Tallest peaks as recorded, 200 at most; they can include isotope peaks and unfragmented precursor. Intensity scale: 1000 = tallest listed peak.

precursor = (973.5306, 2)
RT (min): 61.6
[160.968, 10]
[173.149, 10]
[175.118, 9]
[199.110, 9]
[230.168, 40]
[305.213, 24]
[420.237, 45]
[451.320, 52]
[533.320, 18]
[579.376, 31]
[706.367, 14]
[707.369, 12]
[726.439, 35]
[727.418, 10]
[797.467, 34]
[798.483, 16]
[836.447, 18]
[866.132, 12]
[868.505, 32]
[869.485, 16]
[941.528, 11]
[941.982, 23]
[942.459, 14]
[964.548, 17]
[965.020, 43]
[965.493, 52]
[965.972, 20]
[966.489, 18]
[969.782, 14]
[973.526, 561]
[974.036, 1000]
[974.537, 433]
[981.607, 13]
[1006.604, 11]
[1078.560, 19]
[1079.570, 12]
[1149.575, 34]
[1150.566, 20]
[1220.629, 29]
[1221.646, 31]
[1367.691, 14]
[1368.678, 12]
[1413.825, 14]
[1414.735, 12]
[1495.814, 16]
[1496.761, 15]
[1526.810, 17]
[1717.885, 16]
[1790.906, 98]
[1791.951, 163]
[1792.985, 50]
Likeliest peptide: (tmtpro)-DLSSEELAAFQK(tmtpro)
Conf.: 99%
Calculated mass: 1945.0654 Da
Mass error: -9.6 ppm
Bond coverage: 9 of 11
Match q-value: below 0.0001
Precursor neutral mass: 1945.047 Da
Order not shown by the fragments: S3-E5
Fragment assignments:
ion	m/z
tag ion	305.213
b1	420.237
y1	451.320
b2	533.320
y2	579.376
y3	726.439
y4	797.467
b5	836.447
y5	868.505
prec-H2O 2+	964.548
prec-NH3 2+	965.020
b6	965.493
b6 13C	966.489
y6	981.607
b7	1078.560
b7 13C	1079.570
b8	1149.575
b9	1220.629
b10	1367.691
y11	1526.810

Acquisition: Species in the dataset: Homo sapiens and Bos taurus. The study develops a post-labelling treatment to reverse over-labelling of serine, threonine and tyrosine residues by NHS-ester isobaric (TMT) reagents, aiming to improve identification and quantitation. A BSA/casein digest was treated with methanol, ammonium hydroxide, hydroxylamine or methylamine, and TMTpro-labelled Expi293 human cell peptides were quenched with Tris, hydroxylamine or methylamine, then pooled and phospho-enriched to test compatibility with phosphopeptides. Sample details: strain: Expi293; material: cell line tryptic peptides; treatment: Tris quench. The digestion used trypsin. Which instrument and fragmentation? Orbitrap Ascend and HCD.